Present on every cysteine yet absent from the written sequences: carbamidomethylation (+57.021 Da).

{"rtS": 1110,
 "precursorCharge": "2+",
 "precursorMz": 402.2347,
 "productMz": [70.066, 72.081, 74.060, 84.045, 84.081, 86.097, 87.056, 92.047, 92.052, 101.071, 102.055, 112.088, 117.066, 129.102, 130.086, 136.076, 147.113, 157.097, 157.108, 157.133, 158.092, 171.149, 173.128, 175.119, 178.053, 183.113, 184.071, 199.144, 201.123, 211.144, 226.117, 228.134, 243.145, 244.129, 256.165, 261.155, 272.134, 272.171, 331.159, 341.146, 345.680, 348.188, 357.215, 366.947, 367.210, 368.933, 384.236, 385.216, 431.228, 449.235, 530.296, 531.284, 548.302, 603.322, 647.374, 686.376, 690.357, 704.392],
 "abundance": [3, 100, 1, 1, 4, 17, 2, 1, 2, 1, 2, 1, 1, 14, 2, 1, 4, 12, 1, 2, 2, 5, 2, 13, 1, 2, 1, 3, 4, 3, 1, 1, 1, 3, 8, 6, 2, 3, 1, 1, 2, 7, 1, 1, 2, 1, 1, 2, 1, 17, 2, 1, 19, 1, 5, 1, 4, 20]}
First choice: VGVVTSNK (0.99)
PTMs: none | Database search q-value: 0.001 | Observed mass: 802.455 Da
Assignments:
- y1 +K, 147.113
- y2 +N, 261.155
- y3 +S, 348.188
- y4 +T, 449.235
- y5 +V, 548.302
- y6 +V, 647.374
- y7 +G, 704.392
- b2 +VG, 157.097
- b3 +V, 256.165
- y1-17, 130.086
- y2-18, 243.145
- y2-17, 244.129
- y3-17, 331.159
- y4-18, 431.228
- y5-18, 530.296
- y7-18, 686.376
- a2, 129.102
- int(VV-28), 171.149
- int(VT-28), 173.128
- int(VT-18), 183.113
- int(VV), 199.144
- int(VT), 201.123
- int(GVVT), 357.215
- immonium V, 72.081
- immonium T, 74.060
- immonium K-17, 84.081
- immonium N, 87.056

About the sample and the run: Peptides were produced with trypsin as the protease. Fragmentation: HCD; instrument: Q Exactive.